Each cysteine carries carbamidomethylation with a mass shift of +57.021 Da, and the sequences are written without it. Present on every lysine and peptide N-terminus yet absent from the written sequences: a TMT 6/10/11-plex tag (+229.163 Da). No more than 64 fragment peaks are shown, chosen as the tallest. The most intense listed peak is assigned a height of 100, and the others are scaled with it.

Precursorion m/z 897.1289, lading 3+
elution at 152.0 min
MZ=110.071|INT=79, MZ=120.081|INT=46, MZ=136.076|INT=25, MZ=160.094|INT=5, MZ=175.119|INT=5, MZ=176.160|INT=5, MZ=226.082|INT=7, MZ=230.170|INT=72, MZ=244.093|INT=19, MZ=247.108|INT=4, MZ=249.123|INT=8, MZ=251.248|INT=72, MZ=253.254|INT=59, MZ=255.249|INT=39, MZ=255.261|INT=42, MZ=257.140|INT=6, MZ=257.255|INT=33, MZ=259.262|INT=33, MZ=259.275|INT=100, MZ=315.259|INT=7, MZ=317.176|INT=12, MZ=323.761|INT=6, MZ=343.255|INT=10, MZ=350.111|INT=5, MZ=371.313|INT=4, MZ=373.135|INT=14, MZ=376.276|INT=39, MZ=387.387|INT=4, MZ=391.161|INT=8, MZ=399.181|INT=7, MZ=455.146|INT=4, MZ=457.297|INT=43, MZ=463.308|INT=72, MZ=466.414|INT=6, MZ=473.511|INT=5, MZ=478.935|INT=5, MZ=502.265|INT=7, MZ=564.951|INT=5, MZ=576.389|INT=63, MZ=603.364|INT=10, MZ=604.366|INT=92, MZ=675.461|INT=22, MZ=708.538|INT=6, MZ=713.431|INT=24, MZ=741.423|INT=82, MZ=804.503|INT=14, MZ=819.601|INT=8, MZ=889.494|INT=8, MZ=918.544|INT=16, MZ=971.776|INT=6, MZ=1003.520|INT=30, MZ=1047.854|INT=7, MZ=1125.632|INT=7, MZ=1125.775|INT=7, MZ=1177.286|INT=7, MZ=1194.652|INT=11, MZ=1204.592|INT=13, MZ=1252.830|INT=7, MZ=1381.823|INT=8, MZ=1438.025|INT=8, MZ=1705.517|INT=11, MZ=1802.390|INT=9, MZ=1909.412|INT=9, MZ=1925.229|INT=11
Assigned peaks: 604.366 (b3); 741.423 (b4); 110.071 (Imm-H); 463.308 (y2); 230.170 (tag ion); 576.389 (y3); 120.081 (Imm-F); 457.297 (b2); 376.276 (y1); 1003.520 (b6); 136.076 (Imm-Y); 713.431 (a4); 675.461 (y4); 244.093 (int. EN); 918.544 (y6); 373.135 (int. ENE); 804.503 (y5); 1204.592 (b8); 1194.652 (y8); 343.255 (b1); 391.161 (int. FEN); 315.259 (a1); 502.265 (b6^2+); 226.082 (int. EN-H2O)
ID: INFHFDSNQYFENEVISK
Estimated confidence: confident
Alternative assignments: n/a
Formula: C118[13C]8H183N27[15N]2O36; Theoretical neutral mass: 2688.3590 Da; Precursor error: +2.2 ppm; Bond coverage: 13 of 17; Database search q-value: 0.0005; Neutral mass: 2688.365 Da

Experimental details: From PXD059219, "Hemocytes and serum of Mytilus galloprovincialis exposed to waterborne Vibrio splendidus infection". Organism: Mytilus galloprovincialis. The proteins underwent trypsin digestion. Instrument of acquisition: LTQ Orbitrap Elite.